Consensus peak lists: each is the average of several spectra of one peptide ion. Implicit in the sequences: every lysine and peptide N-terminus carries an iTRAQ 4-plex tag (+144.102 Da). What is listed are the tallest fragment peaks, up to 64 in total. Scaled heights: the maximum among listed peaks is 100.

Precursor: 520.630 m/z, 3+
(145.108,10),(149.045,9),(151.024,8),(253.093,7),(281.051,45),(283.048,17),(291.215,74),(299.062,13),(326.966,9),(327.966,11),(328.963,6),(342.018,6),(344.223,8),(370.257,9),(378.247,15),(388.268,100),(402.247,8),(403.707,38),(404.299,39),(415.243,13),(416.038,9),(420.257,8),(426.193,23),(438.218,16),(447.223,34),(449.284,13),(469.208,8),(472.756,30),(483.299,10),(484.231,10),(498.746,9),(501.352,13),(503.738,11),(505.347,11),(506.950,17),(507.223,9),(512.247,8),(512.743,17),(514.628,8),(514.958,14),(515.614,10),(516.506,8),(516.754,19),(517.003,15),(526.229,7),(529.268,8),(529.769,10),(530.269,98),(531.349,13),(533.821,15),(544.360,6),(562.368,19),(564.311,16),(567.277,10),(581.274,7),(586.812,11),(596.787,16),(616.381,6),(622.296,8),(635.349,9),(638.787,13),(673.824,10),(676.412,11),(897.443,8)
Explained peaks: 291.215 -> y1 | 388.268 -> y2 | 501.352 -> y3 | 616.381 -> y4 | 531.349 -> b2 | 415.243 -> b5 2+ | 472.756 -> b6 2+ | 530.269 -> b7 2+ | 586.812 -> b8 2+ | 370.257 -> y2-H2O | 514.628 -> precursor-H2O 3+ | 514.958 -> precursor-NH3 3+ | 145.108 -> cleaved tag
Sequence: KNPSNDDIPK - almost certain, 99%
Mods: only the fixed ones
Elemental formula: C59[13C]9H114N17[15N]3O21
Calculated mass: 1558.8680 Da
Explained intensity: 37%
Bond coverage: 6 of 9
Order not fixed by the main ion series: K1-N2, P3-N5

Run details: Sample: Plasmodium falciparum. The technique used to fragment the peptides was HCD.